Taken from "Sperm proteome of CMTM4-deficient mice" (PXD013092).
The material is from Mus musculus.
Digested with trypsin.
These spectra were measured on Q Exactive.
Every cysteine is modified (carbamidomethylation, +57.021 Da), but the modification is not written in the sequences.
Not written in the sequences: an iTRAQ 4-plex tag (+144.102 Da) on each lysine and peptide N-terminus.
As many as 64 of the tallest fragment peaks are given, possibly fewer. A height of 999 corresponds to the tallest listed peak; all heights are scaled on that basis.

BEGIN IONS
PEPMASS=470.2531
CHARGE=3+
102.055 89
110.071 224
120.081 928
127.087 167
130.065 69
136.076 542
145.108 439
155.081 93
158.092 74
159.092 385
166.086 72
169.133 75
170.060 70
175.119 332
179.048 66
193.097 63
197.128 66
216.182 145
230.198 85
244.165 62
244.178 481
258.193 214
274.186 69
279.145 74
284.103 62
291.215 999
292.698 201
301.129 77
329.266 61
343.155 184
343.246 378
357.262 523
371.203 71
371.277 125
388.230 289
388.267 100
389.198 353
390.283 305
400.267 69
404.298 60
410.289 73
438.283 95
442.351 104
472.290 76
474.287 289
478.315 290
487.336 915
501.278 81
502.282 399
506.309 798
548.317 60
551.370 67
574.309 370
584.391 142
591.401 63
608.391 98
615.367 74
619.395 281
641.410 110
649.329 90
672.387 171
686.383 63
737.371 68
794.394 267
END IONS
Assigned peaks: 175.12 y1 +R; 274.19 y2 +V; 388.23 y3 +N; 574.31 y4 +W; 737.37 y5 +Y; 794.39 y6 +G; 389.20 b2 +PM[Oxidation]; 502.28 b3 +I; 615.37 b4 +L; 672.39 b5 +G; 158.09 y1-NH3; 371.20 y3-NH3; 279.15 y4-NH3^2; 438.28 b3-CH4SO; 551.37 b4-CH4SO; 608.39 b5-CH4SO; 474.29 a3; 136.08 Y immonium; 159.09 W immonium; 145.11 cleaved tag
Best match: PM[Oxidation]ILGYWNVR (0.99)
PTMs: oxidation on M2
Molecular formula: C63[13C]3H101N16[15N]O15S
Precursor mass error: -5.7 ppm
Observed mass: 1407.737 Da
Order not shown by the fragments: P1-M2